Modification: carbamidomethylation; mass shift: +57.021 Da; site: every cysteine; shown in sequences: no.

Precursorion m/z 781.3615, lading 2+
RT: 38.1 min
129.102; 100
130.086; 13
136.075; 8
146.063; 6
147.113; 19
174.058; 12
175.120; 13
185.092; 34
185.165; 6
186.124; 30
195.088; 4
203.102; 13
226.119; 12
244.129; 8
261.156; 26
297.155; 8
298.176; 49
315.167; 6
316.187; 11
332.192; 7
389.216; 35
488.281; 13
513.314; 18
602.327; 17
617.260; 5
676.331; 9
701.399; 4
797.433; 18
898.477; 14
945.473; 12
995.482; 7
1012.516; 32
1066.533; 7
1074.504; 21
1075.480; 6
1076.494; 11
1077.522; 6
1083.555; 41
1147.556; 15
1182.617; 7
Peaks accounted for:
y1-H2O	129.102
y1-NH3	130.086
a1	146.063
y1	147.113
b1	174.058
y2-NH3	244.129
y2	261.156
y3-NH3	315.167
y3	332.192
y4	389.216
y5	488.281
y6	602.327
b5	617.260
y7	701.399
y9	945.473
y10	1074.504
Proposed sequence: (+42.01)-MEGKEEDVNVGANK
Posterior probability: 0.99
Alternative assignments: n/a
Molecular formula: C63H104N18O26S
Monoisotopic mass: 1560.7090 Da
Explained intensity: 45%
Bonds covered: 10 of 13
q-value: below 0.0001
Protein: Probable aquaporin PIP1-5 (PIP1-5, Q8LAA6)
Protein's organism: Arabidopsis thaliana
Precursor neutral mass: 1560.708 Da
Residues the ladder does not order: E2-K4, E6-D7

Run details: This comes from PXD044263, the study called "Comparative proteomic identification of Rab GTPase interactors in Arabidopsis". The specimen is from Arabidopsis thaliana. Conditions of this sample: strain: Col-0; material: roots; treatment: naphthyl acetic acid; dose: 5 µM; time: 3 days after treatment (17 days growth); medium: 0.3x Murashige and Skoog, 1% sucrose, liquid; extract: anti-GFP co-immunoprecipitation of crosslinked microsomes. The protease used was trypsin. The peptides were measured on Q Exactive.